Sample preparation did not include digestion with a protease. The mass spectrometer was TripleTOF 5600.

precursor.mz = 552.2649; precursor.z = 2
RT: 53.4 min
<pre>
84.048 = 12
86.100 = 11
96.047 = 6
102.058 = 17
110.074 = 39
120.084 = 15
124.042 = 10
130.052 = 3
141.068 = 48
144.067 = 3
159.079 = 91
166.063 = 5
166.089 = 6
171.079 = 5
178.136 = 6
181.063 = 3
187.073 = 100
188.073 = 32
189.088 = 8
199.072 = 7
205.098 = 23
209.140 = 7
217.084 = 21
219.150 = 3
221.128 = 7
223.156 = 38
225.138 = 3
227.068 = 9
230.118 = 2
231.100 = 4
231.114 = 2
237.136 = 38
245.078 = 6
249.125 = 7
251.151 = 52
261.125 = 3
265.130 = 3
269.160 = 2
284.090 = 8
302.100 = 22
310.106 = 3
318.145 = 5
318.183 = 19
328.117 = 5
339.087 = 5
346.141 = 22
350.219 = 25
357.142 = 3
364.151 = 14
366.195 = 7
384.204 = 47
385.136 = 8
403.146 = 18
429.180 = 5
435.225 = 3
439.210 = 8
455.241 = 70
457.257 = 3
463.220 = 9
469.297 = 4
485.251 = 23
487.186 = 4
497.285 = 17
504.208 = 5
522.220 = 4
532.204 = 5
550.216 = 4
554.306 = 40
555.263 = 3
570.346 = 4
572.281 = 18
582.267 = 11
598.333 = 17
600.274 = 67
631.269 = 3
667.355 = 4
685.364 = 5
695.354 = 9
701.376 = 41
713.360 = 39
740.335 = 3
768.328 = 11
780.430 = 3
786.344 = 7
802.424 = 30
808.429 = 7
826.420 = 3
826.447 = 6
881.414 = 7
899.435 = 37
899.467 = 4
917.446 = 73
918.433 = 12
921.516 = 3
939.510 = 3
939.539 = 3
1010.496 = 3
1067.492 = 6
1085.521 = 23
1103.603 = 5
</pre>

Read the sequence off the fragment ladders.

The precursor is at m/z 552.2649, its charge is 2+, and its neutral mass is 1102.515 Da.

y ladder from the C-terminus, baseline water + proton = 19.018:
y1 205.098: +186.080 = W
y2 318.183: +113.085 = L/I
y3 455.241: +137.058 = H
y4 554.306: +99.065 = V
y5 701.376: +147.070 = F
y6 802.424: +101.048 = T
y7 917.446: +115.022 = D
Step from the last y ion to MH+: 186.08 = maybe W, or A + D, or E + G; order not shown

We read the b series from the N-terminus, starting from a proton (1.007):
b? 187.073: +186.066 = maybe W, or A + D, or E + G; order not shown
b? 302.100: +115.027 = D
b? 403.146: +101.046 = T
b? 550.216: +147.070 = F
b? 786.344: +236.128 = maybe H + V; order not shown
b? 899.435: +113.091 = L/I
Going from the last b ion to the whole peptide (MH+ minus water): 186.08 = W

Putting the steps together: [gap 186.066]DTFVHLW. This is not a full sequence. Each L may be isoleucine.

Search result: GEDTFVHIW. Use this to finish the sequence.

GE weighs 186.064, for the gap of 186.066.
Calculated mass 1102.508 Da; observed 1102.515 Da.

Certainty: firm, 99%
Assignments:
* 205.098 = y1
* 318.183 = y2
* 455.241 = y3
* 554.306 = y4
* 701.376 = y5
* 802.424 = y6
* 917.446 = y7
* 187.073 = b2
* 302.100 = b3
* 403.146 = b4
* 550.216 = b5
* 786.344 = b7
* 899.435 = b8
* 284.090 = b3-H2O
* 385.136 = b4-H2O
* 532.204 = b5-H2O
* 631.269 = b6-H2O
* 768.328 = b7-H2O
* 881.414 = b8-H2O
* 159.079 = a2
* 522.220 = a5
* 189.088 = int DT-CO
* 199.072 = int DT-H2O
* 209.140 = int VH-CO
* 217.084 = int DT
* 221.128 = int TF-CO
* 223.156 = int HI-CO
* 227.068 = int ED-H2O
* 231.114 = int TF-H2O
* 237.136 = int VH
* 245.078 = int ED
* 249.125 = int TF
* 251.151 = int HI
* 346.141 = int DTF-H2O
* 350.219 = int VHI
* 364.151 = int DTF
* 384.204 = int FVH
* 463.220 = int DTFV
* 485.251 = int TFVH
* 497.285 = int FVHI
* 110.074 = H immonium